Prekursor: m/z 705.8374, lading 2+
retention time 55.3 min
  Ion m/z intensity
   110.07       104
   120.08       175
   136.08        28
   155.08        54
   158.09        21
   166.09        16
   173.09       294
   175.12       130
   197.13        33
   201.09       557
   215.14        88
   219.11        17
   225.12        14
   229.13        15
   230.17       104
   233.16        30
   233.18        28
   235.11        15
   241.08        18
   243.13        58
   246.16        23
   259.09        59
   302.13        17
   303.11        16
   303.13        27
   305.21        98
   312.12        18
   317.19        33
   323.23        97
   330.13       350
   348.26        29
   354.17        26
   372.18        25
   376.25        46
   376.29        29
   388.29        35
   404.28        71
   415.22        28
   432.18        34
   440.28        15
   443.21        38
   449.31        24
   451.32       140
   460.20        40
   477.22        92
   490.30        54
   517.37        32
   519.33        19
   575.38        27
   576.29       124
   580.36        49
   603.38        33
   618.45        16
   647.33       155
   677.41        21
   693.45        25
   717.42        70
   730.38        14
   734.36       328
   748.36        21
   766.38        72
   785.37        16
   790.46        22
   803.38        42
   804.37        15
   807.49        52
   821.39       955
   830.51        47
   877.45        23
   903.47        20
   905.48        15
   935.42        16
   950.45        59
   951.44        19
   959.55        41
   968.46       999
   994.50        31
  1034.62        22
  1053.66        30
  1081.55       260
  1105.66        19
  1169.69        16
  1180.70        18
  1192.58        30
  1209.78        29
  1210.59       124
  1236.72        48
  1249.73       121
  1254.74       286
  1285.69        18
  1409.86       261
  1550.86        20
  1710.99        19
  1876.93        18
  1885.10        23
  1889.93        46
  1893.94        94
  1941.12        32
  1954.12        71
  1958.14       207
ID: AEELFSSAVC(+57.02)AAR - 0.99
Mods: carbamidomethylation on C10
Formula: C59H95N17O21S
Monoisotopic mass: 1409.6609 Da
Taxon: Rattus norvegicus
Residues the ladder does not order: A1-E2
Annotation: 120.08 imm(F), 158.09 y1-NH3, 173.09 a2, 175.12 y1, 201.09 b2, 215.14 int(EL-CO), 225.12 int(EL-H2O), 229.13 y2-NH3, 235.11 int(FS), 241.08 int(EE-H2O), 243.13 int(EL), 246.16 y2, 259.09 int(EE), 302.13 a3, 303.11 int(C(+57.02)AA), 312.12 b3-H2O, 317.19 y3, 330.13 b3, 354.17 int(EEL-H2O), 372.18 int(EEL), 415.22 a4, 443.21 b4, 460.20 y4-NH3, 477.22 y4, 576.29 y5, 647.33 y6, 734.36 y7, 803.38 y8-H2O, 804.37 y8-NH3, 821.39 y8, 950.45 y9-H2O, 951.44 y9-NH3, 968.46 y9, 1081.55 y10, 1192.58 y11-H2O, 1210.59 y11

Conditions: The sample material stems from Rattus norvegicus. The sample: material: hippocampus; time: young adult (8 weeks old at start); tmt mix: ethanol gavage and water gavage rats; fraction: 10. The sample was digested using trypsin. Acquisition instrument: Q Exactive HF.